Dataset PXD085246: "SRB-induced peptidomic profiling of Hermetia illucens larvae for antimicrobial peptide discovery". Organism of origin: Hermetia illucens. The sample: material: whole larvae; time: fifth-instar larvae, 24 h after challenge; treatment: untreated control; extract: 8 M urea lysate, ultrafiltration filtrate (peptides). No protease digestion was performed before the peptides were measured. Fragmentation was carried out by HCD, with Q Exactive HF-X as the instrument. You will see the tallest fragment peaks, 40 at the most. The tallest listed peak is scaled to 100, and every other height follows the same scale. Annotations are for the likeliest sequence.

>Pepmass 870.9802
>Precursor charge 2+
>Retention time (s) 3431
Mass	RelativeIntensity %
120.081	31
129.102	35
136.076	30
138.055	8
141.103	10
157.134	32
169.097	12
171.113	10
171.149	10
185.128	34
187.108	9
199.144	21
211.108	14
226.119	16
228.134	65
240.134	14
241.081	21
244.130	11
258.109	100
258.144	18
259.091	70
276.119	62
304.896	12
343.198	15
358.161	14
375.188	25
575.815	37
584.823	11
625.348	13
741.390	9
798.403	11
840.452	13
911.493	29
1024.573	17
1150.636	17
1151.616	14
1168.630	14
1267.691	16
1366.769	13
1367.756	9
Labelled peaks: 276.119 y2; 375.188 y3; 185.128 b2; 741.390 b7; 798.403 b8; 911.493 b9; 1024.573 b10; 1168.630 b12; 584.823 b12++; 1267.691 b13; 1366.769 b14; 258.109 y2-H2O; 259.091 y2-NH3; 358.161 y3-NH3; 1150.636 b12-H2O; 1151.616 b12-NH3; 575.815 b12-H2O++; 625.348 b13-H2O++; 157.134 a2; 169.097 int(SV-H2O); 171.113 int(GI); 171.149 int(VV-CO); 187.108 int(SV); 199.144 int(VV); 226.119 int(GSV-H2O); 228.134 int(VQ); 240.134 int(LGS-H2O); 244.130 int(GSV); 258.144 int(LGS); 343.198 int(GSVV)
Likeliest peptide: AIANDQKGILGSVVVQE
Probability: 99%
Could also be: nothing close
PTMs: none
Intensity explained: 80%
Backbone bonds with an ion: 9 of 16
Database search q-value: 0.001
Precursor neutral mass: 1739.946 Da
Residues the ladder does not order: A1-I2, A3-K7, G11-S12, Q16-E17